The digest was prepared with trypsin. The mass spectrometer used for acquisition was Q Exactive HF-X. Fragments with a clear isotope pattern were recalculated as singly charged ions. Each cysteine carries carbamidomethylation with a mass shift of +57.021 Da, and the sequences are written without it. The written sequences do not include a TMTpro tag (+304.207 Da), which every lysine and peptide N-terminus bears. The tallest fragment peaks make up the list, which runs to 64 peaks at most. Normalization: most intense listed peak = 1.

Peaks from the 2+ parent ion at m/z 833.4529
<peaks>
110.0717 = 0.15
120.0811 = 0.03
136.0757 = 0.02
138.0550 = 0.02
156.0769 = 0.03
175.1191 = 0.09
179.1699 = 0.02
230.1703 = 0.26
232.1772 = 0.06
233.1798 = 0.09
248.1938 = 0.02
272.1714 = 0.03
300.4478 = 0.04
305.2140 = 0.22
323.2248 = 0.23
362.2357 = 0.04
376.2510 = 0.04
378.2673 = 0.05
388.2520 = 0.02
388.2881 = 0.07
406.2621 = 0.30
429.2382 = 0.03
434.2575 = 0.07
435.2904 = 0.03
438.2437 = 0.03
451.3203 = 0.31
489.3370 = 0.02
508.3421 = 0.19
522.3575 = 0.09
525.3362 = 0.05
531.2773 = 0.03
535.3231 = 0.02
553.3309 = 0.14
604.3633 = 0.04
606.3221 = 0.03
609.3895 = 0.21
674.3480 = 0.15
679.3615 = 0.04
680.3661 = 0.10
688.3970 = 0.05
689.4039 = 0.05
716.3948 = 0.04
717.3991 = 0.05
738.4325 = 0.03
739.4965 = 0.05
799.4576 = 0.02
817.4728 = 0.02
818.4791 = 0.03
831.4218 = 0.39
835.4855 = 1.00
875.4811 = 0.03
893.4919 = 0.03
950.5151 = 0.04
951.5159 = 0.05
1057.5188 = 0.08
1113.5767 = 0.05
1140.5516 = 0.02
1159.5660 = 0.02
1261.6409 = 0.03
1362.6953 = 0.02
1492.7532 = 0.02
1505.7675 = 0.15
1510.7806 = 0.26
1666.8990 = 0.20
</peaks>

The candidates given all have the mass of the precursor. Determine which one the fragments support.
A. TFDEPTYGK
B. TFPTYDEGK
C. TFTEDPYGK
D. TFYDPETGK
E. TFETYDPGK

The answer is TFYDPETGK, option D. How many b and y ions match? 5 for A, 5 for B, 5 for C, 12 for D and 5 for E.

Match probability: 99%
Ion assignments: 120.0811 Imm-F | 136.0757 Imm-Y | 305.2140 cleaved tag | 378.2673 a1 | 406.2621 b1 | 451.3203 y1 | 508.3421 y2 | 525.3362 a2 | 535.3231 b2-H2O | 553.3309 b2 | 609.3895 y3 | 688.3970 a3 | 716.3948 b3 | 738.4325 y4 | 817.4728 y5-H2O | 831.4218 b4 | 835.4855 y5 | 950.5151 y6 | 951.5159 y6 M+1 | 1057.5188 b6 | 1113.5767 y7 | 1140.5516 b7-H2O